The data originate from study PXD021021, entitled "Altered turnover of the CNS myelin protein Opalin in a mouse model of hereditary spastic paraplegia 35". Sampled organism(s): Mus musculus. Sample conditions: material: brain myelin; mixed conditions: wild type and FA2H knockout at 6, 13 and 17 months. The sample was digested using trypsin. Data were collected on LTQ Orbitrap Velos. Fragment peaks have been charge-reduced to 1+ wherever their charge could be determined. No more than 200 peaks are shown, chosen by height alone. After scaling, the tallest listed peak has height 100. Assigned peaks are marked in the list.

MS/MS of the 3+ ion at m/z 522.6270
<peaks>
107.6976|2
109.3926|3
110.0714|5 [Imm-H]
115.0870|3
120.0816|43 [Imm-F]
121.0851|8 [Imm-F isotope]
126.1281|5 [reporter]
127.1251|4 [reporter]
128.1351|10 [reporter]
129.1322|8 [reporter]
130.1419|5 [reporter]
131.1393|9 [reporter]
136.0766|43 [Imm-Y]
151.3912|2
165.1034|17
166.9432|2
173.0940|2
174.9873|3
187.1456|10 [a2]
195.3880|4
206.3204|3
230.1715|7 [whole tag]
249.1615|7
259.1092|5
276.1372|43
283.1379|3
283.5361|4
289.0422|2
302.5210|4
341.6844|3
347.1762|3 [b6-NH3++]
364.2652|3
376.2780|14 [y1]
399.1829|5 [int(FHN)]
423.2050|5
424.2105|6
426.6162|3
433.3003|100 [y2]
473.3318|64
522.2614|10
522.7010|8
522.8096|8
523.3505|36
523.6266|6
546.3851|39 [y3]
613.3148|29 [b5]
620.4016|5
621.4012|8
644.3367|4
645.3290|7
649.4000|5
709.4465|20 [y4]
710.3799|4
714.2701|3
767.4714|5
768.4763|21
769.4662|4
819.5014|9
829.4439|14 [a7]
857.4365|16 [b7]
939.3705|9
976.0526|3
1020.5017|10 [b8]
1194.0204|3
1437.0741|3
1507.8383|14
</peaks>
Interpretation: TLFHNPFYIGK[+229.1629] (0.99)
PTMs: a TMT 6/10/11-plex tag on K11
Mass error: -0.8 ppm
Matched intensity: 52%
Backbone bonds with an ion: 5 of 10
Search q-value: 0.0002
From protein: Myotubularin-related protein 10 (Mtmr10, Q7TPM9)
Organism: Mus musculus
Measured neutral mass: 1564.859 Da
Residues whose order the peaks leave open: T1-N5, P6-F7